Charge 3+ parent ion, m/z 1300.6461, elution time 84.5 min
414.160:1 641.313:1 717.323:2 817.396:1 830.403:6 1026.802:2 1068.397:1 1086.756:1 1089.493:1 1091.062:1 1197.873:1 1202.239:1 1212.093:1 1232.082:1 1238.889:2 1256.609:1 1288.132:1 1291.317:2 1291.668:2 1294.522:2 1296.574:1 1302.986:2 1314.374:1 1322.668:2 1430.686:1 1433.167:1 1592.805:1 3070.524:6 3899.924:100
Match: LNAASEMLPLSMPNWNSIHPFAPVEQAEGYITMLK, probability 0.60
Neutral mass: 3898.916 Da
Labelled peaks:
414.160 1 n/a
641.313 1 n/a
717.323 2 b7
817.396 1 n/a
830.403 6 b8
1026.802 2 n/a
1068.397 1 n/a
1086.756 1 n/a
1089.493 1 n/a
1091.062 1 n/a
1197.873 1 n/a
1202.239 1 n/a
1212.093 1 n/a
1232.082 1 n/a
1238.889 2 n/a
1256.609 1 n/a
1288.132 1 n/a
1291.317 2 n/a
1291.668 2 n/a
1294.522 2 n/a
1296.574 1 n/a
1302.986 2 n/a
1314.374 1 n/a
1322.668 2 n/a
1430.686 1 y25²⁺
1433.167 1 n/a
1592.805 1 n/a
3070.524 6 y27
3899.924 100 parent

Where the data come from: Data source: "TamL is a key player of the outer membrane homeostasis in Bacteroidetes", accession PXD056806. Species sampled: Flavobacterium johnsoniae. Experimental condition: medium: CYE medium. Peptides were produced with trypsin as the protease. Which instrument? timsTOF Pro.